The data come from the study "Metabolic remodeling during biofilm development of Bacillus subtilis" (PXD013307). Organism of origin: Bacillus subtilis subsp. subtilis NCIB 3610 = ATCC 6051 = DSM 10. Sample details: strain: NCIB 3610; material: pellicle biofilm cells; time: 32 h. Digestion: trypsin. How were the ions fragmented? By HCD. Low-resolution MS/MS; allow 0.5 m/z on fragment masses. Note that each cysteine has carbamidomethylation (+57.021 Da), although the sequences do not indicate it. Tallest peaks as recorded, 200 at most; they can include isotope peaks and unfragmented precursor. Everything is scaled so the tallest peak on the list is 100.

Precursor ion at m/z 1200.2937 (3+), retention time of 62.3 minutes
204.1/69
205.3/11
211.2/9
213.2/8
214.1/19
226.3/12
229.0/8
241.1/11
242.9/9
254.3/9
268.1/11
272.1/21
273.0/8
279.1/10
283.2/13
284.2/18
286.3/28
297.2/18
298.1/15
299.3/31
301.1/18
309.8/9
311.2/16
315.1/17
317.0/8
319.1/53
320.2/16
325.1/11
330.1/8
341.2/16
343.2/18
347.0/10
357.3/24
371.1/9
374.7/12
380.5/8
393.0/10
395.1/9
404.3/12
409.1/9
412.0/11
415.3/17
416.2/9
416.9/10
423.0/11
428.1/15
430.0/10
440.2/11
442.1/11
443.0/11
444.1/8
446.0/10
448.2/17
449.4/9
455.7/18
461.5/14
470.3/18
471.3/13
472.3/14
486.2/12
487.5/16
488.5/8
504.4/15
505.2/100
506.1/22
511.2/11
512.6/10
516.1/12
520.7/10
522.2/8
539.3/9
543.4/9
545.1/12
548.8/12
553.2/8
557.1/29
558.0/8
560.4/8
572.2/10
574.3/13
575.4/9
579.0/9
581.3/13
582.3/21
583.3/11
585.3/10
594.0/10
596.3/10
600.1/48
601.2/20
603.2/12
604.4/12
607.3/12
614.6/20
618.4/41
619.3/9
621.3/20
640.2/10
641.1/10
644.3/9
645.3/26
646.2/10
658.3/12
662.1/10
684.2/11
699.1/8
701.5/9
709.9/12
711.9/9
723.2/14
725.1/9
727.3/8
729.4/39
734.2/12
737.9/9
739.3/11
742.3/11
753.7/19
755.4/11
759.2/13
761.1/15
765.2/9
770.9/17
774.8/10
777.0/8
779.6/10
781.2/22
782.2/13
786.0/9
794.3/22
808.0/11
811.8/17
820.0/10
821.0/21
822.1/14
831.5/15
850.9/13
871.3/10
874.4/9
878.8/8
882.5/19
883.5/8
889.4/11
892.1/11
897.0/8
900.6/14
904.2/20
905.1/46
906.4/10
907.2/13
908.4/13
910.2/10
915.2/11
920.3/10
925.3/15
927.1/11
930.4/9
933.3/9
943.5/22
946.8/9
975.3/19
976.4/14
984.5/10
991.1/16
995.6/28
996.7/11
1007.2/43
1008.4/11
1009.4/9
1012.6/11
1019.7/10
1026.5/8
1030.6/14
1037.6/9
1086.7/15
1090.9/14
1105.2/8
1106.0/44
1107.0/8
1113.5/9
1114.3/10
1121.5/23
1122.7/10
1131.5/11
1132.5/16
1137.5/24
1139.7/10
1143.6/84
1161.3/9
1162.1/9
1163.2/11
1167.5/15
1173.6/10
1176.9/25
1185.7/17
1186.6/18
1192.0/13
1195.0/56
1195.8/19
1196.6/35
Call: TAIGKEETLSTVQLDFLLPERFDLTYIGEDGK
Estimated probability: 0.99
Modified residues: none
Theoretical neutral mass: 3597.8454 Da
Precursor mass error: +3.8 ppm
Share of listed intensity explained: 20%
Bond coverage: 15 of 31
Protein's organism: Bacillus subtilis
Measured neutral mass: 3597.859 Da
Order taken from the database: T1-I3, K5-E6, T8-L9, V12-D15, F16-D23, T25-Y26, G31-K32
Fragment annotation: 204.1 = y2; 286.3 = b3; 319.1 = y3; 343.2 = b4; 448.2 = y4; 505.2 = y5; 506.1 = y5 isotope; 600.1 = b6; 601.2 = b6 isotope; 618.4 = y6; 619.3 = y6 isotope; 729.4 = b7; 882.5 = y8; 883.5 = y8 isotope; 943.5 = b9; 995.6 = y9; 996.7 = y9 isotope; 1007.2 = y17^2; 1030.6 = b10; 1131.5 = b11